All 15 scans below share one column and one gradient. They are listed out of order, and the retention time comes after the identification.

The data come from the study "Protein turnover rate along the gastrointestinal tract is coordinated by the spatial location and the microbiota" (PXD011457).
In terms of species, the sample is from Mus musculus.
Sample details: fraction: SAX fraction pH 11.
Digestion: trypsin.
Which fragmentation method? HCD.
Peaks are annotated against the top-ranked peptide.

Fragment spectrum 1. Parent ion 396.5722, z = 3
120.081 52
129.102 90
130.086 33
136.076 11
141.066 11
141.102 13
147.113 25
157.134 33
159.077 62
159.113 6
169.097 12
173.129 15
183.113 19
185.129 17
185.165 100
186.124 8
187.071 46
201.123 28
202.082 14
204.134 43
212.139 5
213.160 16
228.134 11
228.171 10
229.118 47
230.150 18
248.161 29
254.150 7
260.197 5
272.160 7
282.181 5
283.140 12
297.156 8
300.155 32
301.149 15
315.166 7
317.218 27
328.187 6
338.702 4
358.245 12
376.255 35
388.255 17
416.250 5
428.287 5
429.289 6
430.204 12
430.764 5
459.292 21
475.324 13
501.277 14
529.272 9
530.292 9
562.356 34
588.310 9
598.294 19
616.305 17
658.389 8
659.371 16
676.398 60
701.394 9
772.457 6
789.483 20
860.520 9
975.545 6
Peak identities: 147.113 y(1) +K, 248.161 y(2) +T, 376.255 y(3) +K, 475.324 y(4) +V, 562.356 y(5) +S, 676.398 y(6) +N, 338.702 y(6)++, 789.483 y(7) +L, 860.520 y(8) +A, 430.764 y(8)++, 975.545 y(9) +D, 213.160 b(2) +VL, 328.187 b(3) +D, 129.102 y(1)-H2O, 130.086 y(1)-NH3, 230.150 y(2)-H2O, 358.245 y(3)-H2O, 658.389 y(6)-H2O, 659.371 y(6)-NH3, 772.457 y(7)-NH3, 185.165 a(2), 283.140 internal NSV-H2O, 297.156 internal LNS-H2O, 300.155 internal LDA, 301.149 internal NSV, 315.166 internal LNS, 416.250 internal SVKT
Possible sequences: {"VLDALNSVKTK": "99%"}
Retention time: 44.8 min

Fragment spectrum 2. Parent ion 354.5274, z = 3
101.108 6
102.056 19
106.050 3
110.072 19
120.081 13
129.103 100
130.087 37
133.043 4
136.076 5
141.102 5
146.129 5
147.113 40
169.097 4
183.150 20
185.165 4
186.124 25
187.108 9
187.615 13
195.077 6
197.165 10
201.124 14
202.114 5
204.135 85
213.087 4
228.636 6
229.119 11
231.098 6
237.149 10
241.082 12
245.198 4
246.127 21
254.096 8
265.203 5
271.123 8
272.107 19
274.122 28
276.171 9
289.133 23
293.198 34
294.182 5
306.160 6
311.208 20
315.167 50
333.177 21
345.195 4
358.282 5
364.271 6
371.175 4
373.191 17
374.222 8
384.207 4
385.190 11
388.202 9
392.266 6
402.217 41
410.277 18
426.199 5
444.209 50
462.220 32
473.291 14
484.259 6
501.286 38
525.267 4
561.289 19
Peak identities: 147.113 y(1) +K, 204.135 y(2) +G, 333.177 y(3) +E, 462.220 y(4) +E, 561.289 y(5) +V, 289.133 b(2) +KC(+57.02), 402.217 b(3) +I, 501.286 b(4) +V, 129.103 y(1)-H2O, 130.087 y(1)-NH3, 186.124 y(2)-H2O, 187.108 y(2)-NH3, 315.167 y(3)-H2O, 444.209 y(4)-H2O, 271.123 b(2)-H2O, 272.107 b(2)-NH3, 384.207 b(3)-H2O, 385.190 b(3)-NH3, 484.259 b(4)-NH3, 101.108 a(1), 374.222 a(3), 473.291 a(4), 201.124 internal VE-CO, 229.119 internal VE, 246.127 internal C(+57.02)I-CO, 274.122 internal C(+57.02)I, 373.191 internal C(+57.02)IV, 102.056 imm. E, 133.043 imm. C(cam)
Possible sequences: {"KC(+57.02)IVVEEGK": "99%"}
Retention time: 13.9 min

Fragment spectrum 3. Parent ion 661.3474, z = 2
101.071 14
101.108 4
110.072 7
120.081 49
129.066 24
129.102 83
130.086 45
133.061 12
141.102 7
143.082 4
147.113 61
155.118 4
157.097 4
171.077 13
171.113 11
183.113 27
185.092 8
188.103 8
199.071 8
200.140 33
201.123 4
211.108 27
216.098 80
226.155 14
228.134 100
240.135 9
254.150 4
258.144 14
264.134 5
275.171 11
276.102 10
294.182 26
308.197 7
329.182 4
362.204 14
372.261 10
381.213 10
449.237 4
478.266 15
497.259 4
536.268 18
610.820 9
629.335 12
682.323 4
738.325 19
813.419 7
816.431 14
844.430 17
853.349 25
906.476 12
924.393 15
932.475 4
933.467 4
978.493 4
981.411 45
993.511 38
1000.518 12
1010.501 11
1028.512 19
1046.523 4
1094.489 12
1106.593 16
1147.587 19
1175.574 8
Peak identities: 147.113 y(1) +K, 294.182 y(2) +F, 381.213 y(3) +S, 478.266 y(4) +P, 906.476 y(8), 993.511 y(9) +S, 497.259 y(9)++, 1106.593 y(10) +L, 610.820 y(11)++ +N, 216.098 b(2) +TN, 329.182 b(3) +L, 629.335 b(6) +SGR, 844.430 b(8) +QS, 1028.512 b(10) +PS, 1175.574 b(11) +F, 129.102 y(1)-H2O, 130.086 y(1)-NH3, 199.071 b(2)-NH3, 1010.501 b(10)-H2O, 188.103 a(2), 816.431 a(8), 1000.518 a(10), 1147.587 a(11), 240.135 internal LSG-H2O, 258.144 internal LSG, 101.071 imm. Q, 101.108 imm. K, 120.081 imm. F
Possible sequences: {"TNLSGRQSPSFK": "99%"}
Probably mixed in: LNLGADSDSSSQK (2+), giving 228.134 b(2), 275.171 y(2), 362.204 y(3), 449.237 y(4), 536.268 y(5), 738.325 y(7), 853.349 y(8), 924.393 y(9), 981.411 y(10), 1094.489 y(11)
Retention time: 27.0 min

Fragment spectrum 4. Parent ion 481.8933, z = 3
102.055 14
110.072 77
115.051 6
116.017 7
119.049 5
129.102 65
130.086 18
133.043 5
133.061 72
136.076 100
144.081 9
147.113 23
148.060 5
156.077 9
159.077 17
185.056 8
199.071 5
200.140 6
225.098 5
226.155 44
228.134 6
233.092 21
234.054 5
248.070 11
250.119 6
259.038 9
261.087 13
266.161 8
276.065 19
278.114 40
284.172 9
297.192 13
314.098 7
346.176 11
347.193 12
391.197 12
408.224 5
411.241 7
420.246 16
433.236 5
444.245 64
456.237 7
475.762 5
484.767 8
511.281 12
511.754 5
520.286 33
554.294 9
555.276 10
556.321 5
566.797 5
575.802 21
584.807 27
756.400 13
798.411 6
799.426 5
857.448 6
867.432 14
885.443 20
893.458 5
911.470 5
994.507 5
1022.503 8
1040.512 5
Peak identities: 147.113 y(1) +K, 284.172 y(2) +H, 420.246 y(8)++, 484.767 y(9)++ +E, 520.286 y(10)++ +A, 347.193 y(10)+++, 584.807 y(11)++ +E, 276.065 b(2) +DC(+57.02), 129.102 y(1)-H2O, 130.086 y(1)-NH3, 266.161 y(2)-H2O, 411.241 y(8)-H2O++, 475.762 y(9)-H2O++, 511.281 y(10)-H2O++, 575.802 y(11)-H2O++, 248.070 a(2), 102.055 imm. E, 110.072 imm. H, 133.043 imm. C(cam)
Possible sequences: {"DC(+57.02)EAEVRAAASHK": "99%"}
Retention time: 30.6 min

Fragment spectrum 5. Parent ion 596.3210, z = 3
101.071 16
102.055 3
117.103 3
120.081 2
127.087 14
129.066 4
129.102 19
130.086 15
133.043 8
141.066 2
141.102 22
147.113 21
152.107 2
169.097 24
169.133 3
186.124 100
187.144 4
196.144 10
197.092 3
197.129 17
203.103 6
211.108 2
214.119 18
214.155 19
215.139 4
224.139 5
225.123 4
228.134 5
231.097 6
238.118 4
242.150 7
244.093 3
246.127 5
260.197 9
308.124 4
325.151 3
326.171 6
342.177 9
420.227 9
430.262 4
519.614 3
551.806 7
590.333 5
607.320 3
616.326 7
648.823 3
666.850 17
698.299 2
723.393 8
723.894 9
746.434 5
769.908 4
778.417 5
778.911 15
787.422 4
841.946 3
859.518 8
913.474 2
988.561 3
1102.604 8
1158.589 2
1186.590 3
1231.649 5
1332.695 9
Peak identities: 147.113 y(1) +K, 260.197 y(2) +L, 420.227 y(3) +C(+57.02), 590.333 y(5) +GL, 746.434 y(6) +R, 859.518 y(7) +I, 430.262 y(7)++, 988.561 y(8) +E, 1102.604 y(9) +N, 551.806 y(9)++, 1231.649 y(10) +E, 616.326 y(10)++, 1332.695 y(11) +T, 666.850 y(11)++, 723.393 y(12)++ +L, 787.422 y(13)++ +Q, 214.119 b(2) +NV, 342.177 b(3) +Q, 129.102 y(1)-H2O, 130.086 y(1)-NH3, 607.320 y(10)-H2O++, 778.417 y(13)-H2O++, 778.911 y(13)-NH3++, 197.092 b(2)-NH3, 325.151 b(3)-NH3, 186.124 a(2), 187.144 internal LT-CO, 197.129 internal LT-H2O, 203.103 internal TE-CO, 214.155 internal QL-CO, 215.139 internal LT, 228.134 internal VQ, 231.097 internal TE, 242.150 internal QL, 244.093 internal EN, 101.071 imm. Q, 102.055 imm. E, 133.043 imm. C(cam), 723.894 y(12)++ iso1
Possible sequences: {"NVQLTENEIRGLC(+57.02)LK": "99%"}
Retention time: 91.5 min

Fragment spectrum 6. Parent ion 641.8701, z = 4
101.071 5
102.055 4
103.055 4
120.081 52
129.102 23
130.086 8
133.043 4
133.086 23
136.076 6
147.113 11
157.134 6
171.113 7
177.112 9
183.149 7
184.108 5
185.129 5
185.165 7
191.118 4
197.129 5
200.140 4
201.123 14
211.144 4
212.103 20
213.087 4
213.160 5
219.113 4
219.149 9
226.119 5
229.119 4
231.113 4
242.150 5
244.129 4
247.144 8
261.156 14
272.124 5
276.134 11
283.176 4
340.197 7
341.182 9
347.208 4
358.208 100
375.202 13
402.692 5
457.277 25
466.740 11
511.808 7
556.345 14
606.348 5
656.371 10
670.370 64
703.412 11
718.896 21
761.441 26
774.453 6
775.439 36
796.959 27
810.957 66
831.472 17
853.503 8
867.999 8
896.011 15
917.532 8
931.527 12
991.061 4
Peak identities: 147.113 y(1) +K, 261.156 y(2) +N, 358.208 y(3) +P, 457.277 y(4) +V, 556.345 y(5) +V, 703.412 y(6) +F, 774.453 y(7) +A, 831.472 y(8) +G, 213.160 b(2) +VI, 511.808 b(9)++, 670.370 b(12)++ +STE, 718.896 b(13)++ +P, 775.439 b(14)++ +L, 810.957 b(15)++ +A, 896.011 b(17)++ +LG, 931.527 b(18)++ +A, 129.102 y(1)-H2O, 130.086 y(1)-NH3, 244.129 y(2)-NH3, 340.197 y(3)-H2O, 341.182 y(3)-NH3, 185.165 a(2), 157.134 internal LA-CO, 171.113 internal LG, 183.149 internal PL-CO, 184.108 internal PN-CO, 185.129 internal LA, 191.118 internal AF-CO, 197.129 internal VP, 211.144 internal PL, 212.103 internal PN, 219.113 internal AF, 219.149 internal FV-CO, 242.150 internal ALG, 247.144 internal FV, 276.134 internal GAF, 375.202 internal GAFV, 102.055 imm. E, 120.081 imm. F
Possible sequences: {"VILARRSPESTEPLALGAFVVPNK": "99%"}
Retention time: 100.3 min

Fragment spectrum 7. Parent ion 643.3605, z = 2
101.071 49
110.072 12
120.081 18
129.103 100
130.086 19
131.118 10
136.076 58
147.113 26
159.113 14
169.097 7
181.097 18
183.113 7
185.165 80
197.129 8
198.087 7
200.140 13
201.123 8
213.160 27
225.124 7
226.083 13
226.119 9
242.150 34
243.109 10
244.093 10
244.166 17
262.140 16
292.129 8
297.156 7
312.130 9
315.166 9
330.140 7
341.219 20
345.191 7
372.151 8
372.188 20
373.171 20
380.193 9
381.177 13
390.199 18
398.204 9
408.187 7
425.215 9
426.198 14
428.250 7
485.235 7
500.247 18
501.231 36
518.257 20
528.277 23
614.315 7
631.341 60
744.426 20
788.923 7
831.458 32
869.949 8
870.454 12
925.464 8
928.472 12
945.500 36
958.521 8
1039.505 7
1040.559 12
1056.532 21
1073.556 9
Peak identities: 147.113 y(1) +K, 262.140 y(2) +D, 390.199 y(3) +Q, 518.257 y(4) +Q, 631.341 y(5) +L, 744.426 y(6) +I, 831.458 y(7) +S, 945.500 y(8) +N, 1073.556 y(9) +Q, 213.160 b(2) +VL, 341.219 b(3) +Q, 129.103 y(1)-H2O, 130.086 y(1)-NH3, 372.188 y(3)-H2O, 373.171 y(3)-NH3, 500.247 y(4)-H2O, 501.231 y(4)-NH3, 614.315 y(5)-NH3, 928.472 y(8)-NH3, 1056.532 y(9)-NH3, 528.277 y(9)-H2O++, 185.165 a(2), 183.113 internal SI-H2O, 201.123 internal SI, 242.150 internal LQ, 243.109 internal QN, 244.093 internal QD, 297.156 internal NSI-H2O, 312.130 internal QNS-H2O, 315.166 internal NSI, 330.140 internal QNS, 372.151 internal QQD, 428.250 internal NSIL, 485.235 internal LQQD, 101.071 imm. Q
Possible sequences: {"VLQNSILQQDK": "99%"}
Retention time: 52.2 min

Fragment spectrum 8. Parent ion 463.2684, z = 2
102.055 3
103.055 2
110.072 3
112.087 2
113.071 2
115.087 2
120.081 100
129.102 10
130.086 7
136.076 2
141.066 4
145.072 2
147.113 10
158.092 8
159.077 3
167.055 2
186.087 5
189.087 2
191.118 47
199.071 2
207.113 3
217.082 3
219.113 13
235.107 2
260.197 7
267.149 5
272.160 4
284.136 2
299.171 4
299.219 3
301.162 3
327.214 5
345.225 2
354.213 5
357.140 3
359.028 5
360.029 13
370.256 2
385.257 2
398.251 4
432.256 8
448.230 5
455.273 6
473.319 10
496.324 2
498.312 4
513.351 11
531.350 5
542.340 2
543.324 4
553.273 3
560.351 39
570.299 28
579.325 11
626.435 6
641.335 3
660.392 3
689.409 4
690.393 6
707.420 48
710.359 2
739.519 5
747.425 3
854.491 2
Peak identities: 147.113 y(1) +K, 260.197 y(2) +L, 473.319 y(4) +GR, 560.351 y(5) +S, 707.420 y(6) +F, 354.213 y(6)++, 854.491 y(7) +F, 219.113 b(2) +AF, 129.102 y(1)-H2O, 130.086 y(1)-NH3, 542.340 y(5)-H2O, 543.324 y(5)-NH3, 689.409 y(6)-H2O, 690.393 y(6)-NH3, 191.118 a(2), 207.113 internal FS-CO, 235.107 internal FS, 301.162 internal SGR, 448.230 internal FSGR, 112.087 imm. R-NH3, 120.081 imm. F
Possible sequences: {"AFFSGRLK": "99%"}
Probably mixed in: RAVAGDASESALLK (3+), giving 327.214 b(3), 398.251 b(4), 455.273 b(5), 531.350 y(5), 570.299 b(6), 641.335 b(7), 660.392 y(6), 747.425 y(7)
Retention time: 46.9 min

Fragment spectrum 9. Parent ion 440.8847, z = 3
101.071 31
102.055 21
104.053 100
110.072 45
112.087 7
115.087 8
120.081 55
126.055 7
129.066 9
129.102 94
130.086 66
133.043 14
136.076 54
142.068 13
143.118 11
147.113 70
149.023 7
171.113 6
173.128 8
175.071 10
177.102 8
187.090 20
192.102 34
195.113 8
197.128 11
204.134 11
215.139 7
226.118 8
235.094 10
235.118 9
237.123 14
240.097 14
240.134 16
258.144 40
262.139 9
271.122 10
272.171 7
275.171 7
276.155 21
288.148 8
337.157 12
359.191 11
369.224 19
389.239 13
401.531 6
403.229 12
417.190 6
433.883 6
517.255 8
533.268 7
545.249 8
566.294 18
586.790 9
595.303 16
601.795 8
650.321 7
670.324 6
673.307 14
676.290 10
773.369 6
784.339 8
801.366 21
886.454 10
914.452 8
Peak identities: 147.113 y(1) +K, 276.155 y(2) +E, 389.239 y(3) +I, 595.303 y(9)++, 676.290 b(5), 129.102 y(1)-H2O, 130.086 y(1)-NH3, 258.144 y(2)-H2O, 586.790 y(9)-NH3++, 235.094 a(2), 417.190 internal MRE, 545.249 internal MREQ, 101.071 imm. Q, 102.055 imm. E, 104.053 imm. M, 112.087 imm. R-NH3
Possible sequences: {"MMREQQQIEK": "99%"}
Retention time: 16.5 min

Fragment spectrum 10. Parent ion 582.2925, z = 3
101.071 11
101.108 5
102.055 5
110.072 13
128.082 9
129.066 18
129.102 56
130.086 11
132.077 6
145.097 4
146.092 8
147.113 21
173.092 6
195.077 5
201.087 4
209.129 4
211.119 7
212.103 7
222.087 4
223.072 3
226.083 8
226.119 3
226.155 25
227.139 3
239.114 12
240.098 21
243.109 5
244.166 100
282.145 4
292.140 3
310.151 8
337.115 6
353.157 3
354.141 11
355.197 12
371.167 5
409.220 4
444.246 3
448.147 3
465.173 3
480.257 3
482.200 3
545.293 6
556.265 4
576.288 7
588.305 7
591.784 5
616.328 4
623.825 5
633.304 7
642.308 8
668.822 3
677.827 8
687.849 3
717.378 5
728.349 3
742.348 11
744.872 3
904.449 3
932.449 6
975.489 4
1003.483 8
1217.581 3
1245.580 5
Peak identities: 147.113 y(1) +K, 244.166 y(2) +P, 444.246 y(4) +AE, 545.293 y(5) +T, 616.328 y(6) +A, 717.378 y(7) +T, 588.305 y(11)++, 623.825 y(12)++ +A, 687.849 y(13)++ +Q, 744.872 y(14)++ +N, 371.167 b(3) +QQN, 129.102 y(1)-H2O, 130.086 y(1)-NH3, 226.155 y(2)-H2O, 227.139 y(2)-NH3, 355.197 y(3)-H2O, 239.114 b(2)-H2O, 240.098 b(2)-NH3, 353.157 b(3)-H2O, 354.141 b(3)-NH3, 482.200 b(4)-NH3, 556.265 b(10)-H2O++, 591.784 b(11)-H2O++, 642.308 b(12)-H2O++, 677.827 b(13)-H2O++, 742.348 b(14)-H2O++, 101.071 a(1), 576.288 p-H2O+++, 145.097 internal TA-CO, 173.092 internal TA, 201.087 internal AE, 243.109 internal QN, 101.108 imm. K, 102.055 imm. E
Possible sequences: {"QQNQASRSQTATAEPK": "99%"}
Retention time: 8.8 min

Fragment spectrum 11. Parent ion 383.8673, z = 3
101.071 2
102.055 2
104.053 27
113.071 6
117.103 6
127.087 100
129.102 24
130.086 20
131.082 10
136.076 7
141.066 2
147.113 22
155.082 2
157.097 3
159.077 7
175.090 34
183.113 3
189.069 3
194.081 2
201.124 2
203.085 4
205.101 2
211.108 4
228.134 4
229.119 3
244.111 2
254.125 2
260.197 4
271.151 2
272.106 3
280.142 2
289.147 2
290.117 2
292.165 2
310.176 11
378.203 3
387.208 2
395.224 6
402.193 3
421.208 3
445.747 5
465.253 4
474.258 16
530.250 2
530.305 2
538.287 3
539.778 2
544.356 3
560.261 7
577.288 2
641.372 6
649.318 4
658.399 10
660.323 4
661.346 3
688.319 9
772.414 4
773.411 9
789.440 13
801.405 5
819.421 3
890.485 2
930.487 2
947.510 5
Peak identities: 147.113 y(1) +K, 260.197 y(2) +L, 544.356 y(4) +RQ, 658.399 y(5) +N, 789.440 y(6) +M, 395.224 y(6)++, 890.485 y(7) +T, 445.747 y(7)++, 947.510 y(8) +G, 474.258 y(8)++, 539.778 y(9)++ +M, 203.085 b(2) +AM, 129.102 y(1)-H2O, 130.086 y(1)-NH3, 641.372 y(5)-NH3, 772.414 y(6)-NH3, 930.487 y(8)-NH3, 465.253 y(8)-H2O++, 175.090 a(2), 272.106 internal MGT-H2O, 290.117 internal MGT, 402.193 internal MNR, 530.250 internal MNRQ, 101.071 imm. Q, 104.053 imm. M
Possible sequences: {"AMGTMNRQLK": "99%"}
Retention time: 18.5 min

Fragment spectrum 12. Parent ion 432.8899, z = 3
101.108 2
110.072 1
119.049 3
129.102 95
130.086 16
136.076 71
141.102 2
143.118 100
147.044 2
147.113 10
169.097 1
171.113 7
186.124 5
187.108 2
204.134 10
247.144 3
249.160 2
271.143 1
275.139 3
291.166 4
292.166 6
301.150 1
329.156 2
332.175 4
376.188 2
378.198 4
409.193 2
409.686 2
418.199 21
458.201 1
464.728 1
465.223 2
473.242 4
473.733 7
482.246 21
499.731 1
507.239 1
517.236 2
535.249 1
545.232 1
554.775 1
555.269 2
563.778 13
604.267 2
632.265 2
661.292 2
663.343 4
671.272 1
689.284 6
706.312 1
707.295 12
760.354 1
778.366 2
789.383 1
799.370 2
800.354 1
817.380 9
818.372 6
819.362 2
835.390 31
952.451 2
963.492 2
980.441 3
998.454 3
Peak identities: 147.113 y(1) +K, 204.134 y(2) +G, 291.166 y(3) +S, 378.198 y(4) +S, 507.239 y(5) +E, 663.343 y(6) +R, 332.175 y(6)++, 778.366 y(7) +D, 835.390 y(8) +G, 418.199 y(8)++, 963.492 y(9) +K, 482.246 y(9)++, 563.778 y(10)++ +Y, 376.188 y(10)+++, 171.113 b(2) +GI, 129.102 y(1)-H2O, 130.086 y(1)-NH3, 186.124 y(2)-H2O, 187.108 y(2)-NH3, 760.354 y(7)-H2O, 817.380 y(8)-H2O, 409.193 y(8)-H2O++, 409.686 y(8)-NH3++, 473.242 y(9)-H2O++, 473.733 y(9)-NH3++, 554.775 y(10)-H2O++, 555.269 y(10)-NH3++, 143.118 a(2), 292.166 internal YK, 301.150 internal KGD, 329.156 internal GDR, 458.201 internal GDRE, 101.108 imm. K, 136.076 imm. Y
Possible sequences: {"GIYKGDRESSGK": "99%"}
Retention time: 7.1 min

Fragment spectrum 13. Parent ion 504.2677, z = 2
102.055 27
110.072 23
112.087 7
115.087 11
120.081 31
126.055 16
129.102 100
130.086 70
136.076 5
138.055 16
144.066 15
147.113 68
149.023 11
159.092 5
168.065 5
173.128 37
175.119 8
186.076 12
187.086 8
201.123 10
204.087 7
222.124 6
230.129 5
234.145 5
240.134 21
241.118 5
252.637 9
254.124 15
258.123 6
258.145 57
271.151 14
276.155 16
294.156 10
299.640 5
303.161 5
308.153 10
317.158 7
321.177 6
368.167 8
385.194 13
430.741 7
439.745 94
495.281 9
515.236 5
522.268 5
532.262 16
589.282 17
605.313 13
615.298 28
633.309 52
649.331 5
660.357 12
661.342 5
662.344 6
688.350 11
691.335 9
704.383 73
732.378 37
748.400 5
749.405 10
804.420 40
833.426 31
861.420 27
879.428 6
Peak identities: 147.113 y(1) +K, 276.155 y(2) +E, 271.151 b(2) +NR, 385.194 b(3) +N, 532.262 b(4) +F, 633.309 b(5) +T, 317.158 b(5)++, 732.378 b(6) +V, 861.420 b(7) +E, 129.102 y(1)-H2O, 130.086 y(1)-NH3, 258.145 y(2)-H2O, 230.129 y(4)-NH3++, 254.124 b(2)-NH3, 368.167 b(3)-NH3, 515.236 b(4)-NH3, 258.123 b(4)-NH3++, 615.298 b(5)-H2O, 308.153 b(5)-H2O++, 605.313 a(5), 704.383 a(6), 833.426 a(7), 102.055 imm. E, 112.087 imm. R-NH3, 120.081 imm. F
Possible sequences: {"NRNFTVEK": "99%"}
Retention time: 12.9 min

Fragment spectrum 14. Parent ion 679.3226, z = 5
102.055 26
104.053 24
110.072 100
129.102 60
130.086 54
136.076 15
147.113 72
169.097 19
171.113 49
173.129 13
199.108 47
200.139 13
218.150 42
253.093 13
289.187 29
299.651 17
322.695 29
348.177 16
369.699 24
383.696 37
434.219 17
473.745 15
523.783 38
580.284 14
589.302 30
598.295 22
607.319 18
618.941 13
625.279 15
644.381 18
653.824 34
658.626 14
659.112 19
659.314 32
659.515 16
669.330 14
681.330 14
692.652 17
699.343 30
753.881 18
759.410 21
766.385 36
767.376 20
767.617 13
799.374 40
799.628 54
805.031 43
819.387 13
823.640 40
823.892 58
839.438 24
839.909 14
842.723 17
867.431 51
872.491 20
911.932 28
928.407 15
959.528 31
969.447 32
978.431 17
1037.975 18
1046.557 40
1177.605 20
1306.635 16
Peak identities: 147.113 y(1) +K, 218.150 y(2) +A, 289.187 y(3) +A, 644.381 y(6) +RAQ, 322.695 y(6)++, 759.410 y(7) +D, 872.491 y(8) +L, 959.528 y(9) +S, 1046.557 y(10) +S, 523.783 y(10)++, 1177.605 y(11) +M, 589.302 y(11)++, 1306.635 y(12) +E, 653.824 y(12)++, 753.881 y(14)++ +SL, 839.909 y(16)++ +GD, 911.932 y(18)++ +GS, 969.447 y(19)++ +D, 1037.975 y(20)++ +H, 805.031 y(24)+++, 842.723 y(25)+++ +L, 659.112 y(33)^5, 199.108 b(2) +TP, 699.343 b(7), 867.431 b(9) +PA, 434.219 b(9)++, 658.626 b(21)+++, 129.102 y(1)-H2O, 130.086 y(1)-NH3, 200.139 y(2)-H2O, 681.330 b(7)-H2O, 978.431 b(21)-H2O++, 171.113 a(2), 839.438 a(9), 169.097 internal PA, 253.093 internal HD, 598.295 internal PEGRAS, 102.055 imm. E, 104.053 imm. M, 110.072 imm. H, 659.314 y(33)^5 iso1, 659.515 y(33)^5 iso2
Possible sequences: {"TPEGRASPALGSGHHDGSGDSLEMSSLDRAQAAK": "99%"}
Retention time: 61.0 min

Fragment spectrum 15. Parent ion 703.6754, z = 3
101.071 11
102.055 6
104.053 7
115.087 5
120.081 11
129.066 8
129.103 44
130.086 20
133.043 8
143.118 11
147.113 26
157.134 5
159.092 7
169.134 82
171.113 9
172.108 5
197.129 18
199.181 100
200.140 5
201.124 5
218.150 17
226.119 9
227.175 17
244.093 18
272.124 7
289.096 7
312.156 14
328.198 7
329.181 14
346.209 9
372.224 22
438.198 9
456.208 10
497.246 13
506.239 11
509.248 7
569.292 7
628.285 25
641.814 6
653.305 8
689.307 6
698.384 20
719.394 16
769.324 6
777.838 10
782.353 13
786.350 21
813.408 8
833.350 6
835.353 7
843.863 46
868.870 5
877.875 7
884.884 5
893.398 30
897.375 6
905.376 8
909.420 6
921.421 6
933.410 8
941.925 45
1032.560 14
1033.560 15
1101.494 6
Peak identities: 147.113 y(1) +K, 218.150 y(2) +A, 346.209 y(3) +Q, 506.239 y(4) +C(+57.02), 653.305 y(5) +F, 782.353 y(6) +E, 897.375 y(7) +D, 641.814 y(10)++ +RKT, 786.350 y(12)++ +C(+57.02)E, 843.863 y(13)++ +D, 893.398 y(14)++ +V, 941.925 y(15)++ +P, 628.285 y(15)+++, 227.175 b(2) +LL, 129.103 y(1)-H2O, 130.086 y(1)-NH3, 200.140 y(2)-H2O, 201.124 y(2)-NH3, 328.198 y(3)-H2O, 329.181 y(3)-NH3, 777.838 y(12)-NH3++, 835.353 y(13)-NH3++, 884.884 y(14)-NH3++, 933.410 y(15)-NH3++, 199.181 a(2), 169.134 internal PV-CO, 197.129 internal PV, 289.096 internal C(+57.02)Q, 312.156 internal PVD, 101.071 imm. Q, 102.055 imm. E, 120.081 imm. F, 133.043 imm. C(cam)
Possible sequences: {"LLPVDC(+57.02)ERKTDEFC(+57.02)QAK": "99%"}
Retention time: 55.8 min